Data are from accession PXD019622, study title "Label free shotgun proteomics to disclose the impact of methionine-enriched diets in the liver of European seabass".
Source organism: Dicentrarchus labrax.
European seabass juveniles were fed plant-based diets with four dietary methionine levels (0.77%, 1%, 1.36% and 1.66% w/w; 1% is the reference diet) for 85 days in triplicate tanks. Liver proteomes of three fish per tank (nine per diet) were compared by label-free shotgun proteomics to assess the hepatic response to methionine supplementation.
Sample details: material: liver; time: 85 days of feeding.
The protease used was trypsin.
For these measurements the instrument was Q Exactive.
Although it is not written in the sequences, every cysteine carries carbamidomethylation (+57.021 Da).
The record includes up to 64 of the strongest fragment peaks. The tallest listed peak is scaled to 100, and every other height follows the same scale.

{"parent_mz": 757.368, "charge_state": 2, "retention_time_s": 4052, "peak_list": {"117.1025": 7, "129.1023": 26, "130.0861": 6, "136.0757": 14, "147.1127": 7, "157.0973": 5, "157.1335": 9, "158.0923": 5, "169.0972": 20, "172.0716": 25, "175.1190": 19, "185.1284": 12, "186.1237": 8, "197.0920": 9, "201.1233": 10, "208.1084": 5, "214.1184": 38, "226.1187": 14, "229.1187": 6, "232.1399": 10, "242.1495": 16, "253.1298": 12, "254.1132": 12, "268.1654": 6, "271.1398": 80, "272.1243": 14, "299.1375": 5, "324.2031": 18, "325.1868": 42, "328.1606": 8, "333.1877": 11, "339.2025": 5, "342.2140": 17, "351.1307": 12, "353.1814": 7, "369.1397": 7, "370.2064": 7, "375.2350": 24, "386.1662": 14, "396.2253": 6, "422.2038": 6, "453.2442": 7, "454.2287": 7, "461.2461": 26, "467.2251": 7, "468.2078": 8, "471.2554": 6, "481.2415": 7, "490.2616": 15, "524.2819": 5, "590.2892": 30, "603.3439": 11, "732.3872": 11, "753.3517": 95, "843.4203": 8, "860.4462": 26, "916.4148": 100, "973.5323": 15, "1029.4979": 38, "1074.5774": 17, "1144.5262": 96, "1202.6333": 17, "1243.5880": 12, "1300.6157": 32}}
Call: VNGVDLYYEQTGR
Match probability: 0.99
Formula: C66H100N18O23 | Calculated monoisotopic mass: 1512.7209 Da | Share of listed intensity explained: 67% | Species: Dicentrarchus labrax | Order not shown by the fragments: V1-N2
Peak labels: [(175.12, "y_1"), (232.14, "y_2"), (333.19, "y_3"), (461.25, "y_4"), (590.29, "y_5"), (753.35, "y_6"), (916.41, "y_7"), (1029.50, "y_8"), (1144.53, "y_9"), (1243.59, "y_10"), (1300.62, "y_11"), (214.12, "b_2"), (271.14, "b_3"), (370.21, "b_4"), (158.09, "y_1-17"), (197.09, "b_2-17"), (253.13, "b_3-18"), (254.11, "b_3-17"), (353.18, "b_4-17"), (467.23, "b_5-18"), (468.21, "b_5-17"), (186.12, "a_2"), (342.21, "a_4"), (129.10, "int GV-28"), (157.10, "int GV"), (172.07, "int NG"), (201.12, "int DL-28"), (229.12, "int DL"), (272.12, "int GVD"), (386.17, "int NGVD"), (136.08, "immonium Y")]